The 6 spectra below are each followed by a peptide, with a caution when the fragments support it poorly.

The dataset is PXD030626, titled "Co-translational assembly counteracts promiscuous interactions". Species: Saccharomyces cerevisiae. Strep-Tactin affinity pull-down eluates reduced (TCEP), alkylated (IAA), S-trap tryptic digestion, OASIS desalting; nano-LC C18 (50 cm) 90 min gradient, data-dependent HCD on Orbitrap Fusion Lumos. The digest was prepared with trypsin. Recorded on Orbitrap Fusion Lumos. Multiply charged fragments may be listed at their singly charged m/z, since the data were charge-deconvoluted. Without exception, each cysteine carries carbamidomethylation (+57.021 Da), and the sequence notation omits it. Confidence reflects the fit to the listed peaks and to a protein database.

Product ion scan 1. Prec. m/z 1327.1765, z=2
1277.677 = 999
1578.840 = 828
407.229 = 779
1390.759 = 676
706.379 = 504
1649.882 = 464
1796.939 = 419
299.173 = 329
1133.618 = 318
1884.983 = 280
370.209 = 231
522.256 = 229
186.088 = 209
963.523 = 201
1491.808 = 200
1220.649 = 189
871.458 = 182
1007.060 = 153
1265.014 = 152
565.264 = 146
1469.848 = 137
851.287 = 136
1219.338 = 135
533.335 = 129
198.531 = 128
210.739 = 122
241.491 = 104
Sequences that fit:
1) NALANSAQSFASTLGSGLSGIALDPYK (confidence 99%)
Modified residues: none
Bonds covered: 15 of 26
Order not shown by the fragments: N1-A2, N5-S9, G17-L18, S19-I21, A22-L23, P25-K27
Ion assignments:
ion	m/z
b2	186.088
b3	299.173
b4	370.209
y3	407.229
y4	522.256
y6	706.379
y9	963.523
y11	1133.618
y12	1220.649
y13	1277.677
y14	1390.759
y15	1491.808
y16	1578.840
y17	1649.882
y18	1796.939

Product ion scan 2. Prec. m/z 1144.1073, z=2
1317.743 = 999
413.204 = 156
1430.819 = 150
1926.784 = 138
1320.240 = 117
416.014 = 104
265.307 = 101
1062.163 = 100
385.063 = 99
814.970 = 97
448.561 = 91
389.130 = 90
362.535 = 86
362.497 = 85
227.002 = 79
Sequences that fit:
1) LSDEPSDIIPLFETAITQVAK (confidence 60%)
Ion assignments:
ion	m/z
internal-PSDI	413.204
y12	1317.743
y13	1430.819

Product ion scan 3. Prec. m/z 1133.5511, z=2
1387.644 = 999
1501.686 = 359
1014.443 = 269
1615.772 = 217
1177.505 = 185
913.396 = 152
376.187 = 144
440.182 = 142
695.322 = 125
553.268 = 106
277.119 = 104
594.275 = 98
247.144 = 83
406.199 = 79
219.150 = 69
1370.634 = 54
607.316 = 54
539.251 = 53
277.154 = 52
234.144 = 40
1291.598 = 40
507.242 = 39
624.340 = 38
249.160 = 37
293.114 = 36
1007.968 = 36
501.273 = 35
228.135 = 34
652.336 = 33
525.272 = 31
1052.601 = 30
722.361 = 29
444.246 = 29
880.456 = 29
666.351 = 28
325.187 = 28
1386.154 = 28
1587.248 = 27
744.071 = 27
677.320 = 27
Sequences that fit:
1) VFEYLLNPLYTSMTSSGESK (confidence 99%)
Modified residues: none
Bonds covered: 13 of 19
Order not shown by the fragments: V1-F2, P8-L9, S12-M13, S16-E18, S19-K20
Ion assignments:
ion	m/z
a2	219.150
internal-LN	228.135
y2	234.144
b2	247.144
internal-YL-28	249.160
internal-FE	277.119
internal-YL	277.154
internal-EY	293.114
internal-LNP	325.187
b3	376.187
internal-EYL	406.199
internal-FEY	440.182
y5	507.242
b4	539.251
internal-FEYL	553.268
y6	594.275
a5	624.340
b5	652.336
y7	695.322
y9	913.396
y10	1014.443
y11	1177.505
y13	1387.644
y14	1501.686

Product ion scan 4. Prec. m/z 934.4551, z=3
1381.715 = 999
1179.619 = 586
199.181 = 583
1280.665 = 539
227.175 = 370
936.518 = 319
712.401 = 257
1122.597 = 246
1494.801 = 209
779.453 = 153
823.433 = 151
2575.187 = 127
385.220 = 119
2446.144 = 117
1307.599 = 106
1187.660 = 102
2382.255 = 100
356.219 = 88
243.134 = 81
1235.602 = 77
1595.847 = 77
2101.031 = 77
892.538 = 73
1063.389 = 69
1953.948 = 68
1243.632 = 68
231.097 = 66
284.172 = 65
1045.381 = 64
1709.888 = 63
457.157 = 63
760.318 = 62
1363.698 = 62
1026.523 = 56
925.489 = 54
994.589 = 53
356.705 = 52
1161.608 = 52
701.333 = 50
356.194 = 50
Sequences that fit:
1) NLQISDFSLGDIDDLENAEPPLTER (confidence 60%)
Ion assignments:
ion	m/z
b3	356.194
y6(2+)	356.705
y6	712.401
y7-18	823.433
y9	1026.523

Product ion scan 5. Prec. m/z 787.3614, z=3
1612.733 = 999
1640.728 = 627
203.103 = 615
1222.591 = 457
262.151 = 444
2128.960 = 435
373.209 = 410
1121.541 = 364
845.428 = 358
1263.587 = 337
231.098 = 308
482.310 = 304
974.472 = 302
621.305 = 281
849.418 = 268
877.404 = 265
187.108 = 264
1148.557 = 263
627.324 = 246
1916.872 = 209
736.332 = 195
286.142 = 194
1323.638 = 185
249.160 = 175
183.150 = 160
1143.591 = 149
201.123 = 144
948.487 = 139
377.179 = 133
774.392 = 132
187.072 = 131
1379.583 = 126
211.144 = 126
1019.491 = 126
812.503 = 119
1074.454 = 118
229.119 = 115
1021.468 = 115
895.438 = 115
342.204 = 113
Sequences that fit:
1) SVEGAYIDDSTTFEAFHLDSR (confidence 99%)
Modified residues: none
Bonds covered: 13 of 20
Order not shown by the fragments: S1-V2, E3-A5, D8-S10, H17-L18, S20-R21
Ion assignments:
ion	m/z
b2	187.108
y2	262.151
internal-VEG	286.142
y3	377.179
y5	627.324
y6	774.392
y7	845.428
y15(2+)	877.404
y8	974.472
y9	1121.541
y10	1222.591
y11	1323.638
y14	1640.728
y16	1916.872

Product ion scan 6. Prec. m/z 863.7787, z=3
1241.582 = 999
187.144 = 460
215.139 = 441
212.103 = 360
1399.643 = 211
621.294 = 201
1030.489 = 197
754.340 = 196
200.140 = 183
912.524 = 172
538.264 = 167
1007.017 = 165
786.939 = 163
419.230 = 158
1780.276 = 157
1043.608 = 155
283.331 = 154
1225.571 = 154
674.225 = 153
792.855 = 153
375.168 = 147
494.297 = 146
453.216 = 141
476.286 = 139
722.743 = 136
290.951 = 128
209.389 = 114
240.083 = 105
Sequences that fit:
1) TLGFPSLLTLFSAPNYLDTYNNK (confidence 90%)
Modified residues: none
Bonds covered: 8 of 22
Order not shown by the fragments: T1-L2, G3-F4, P5-L10, S12-A13, P14-N15, Y16-L17, D18-T19, Y20-K23
Ion assignments:
ion	m/z
a2	187.144
internal-PN	212.103
b2	215.139
internal-PNY	375.168
b4	419.230
y4	538.264
y10(2+)	621.294
y6	754.340
b9-18	912.524
y8	1030.489
b10	1043.608
y10	1241.582
y12	1399.643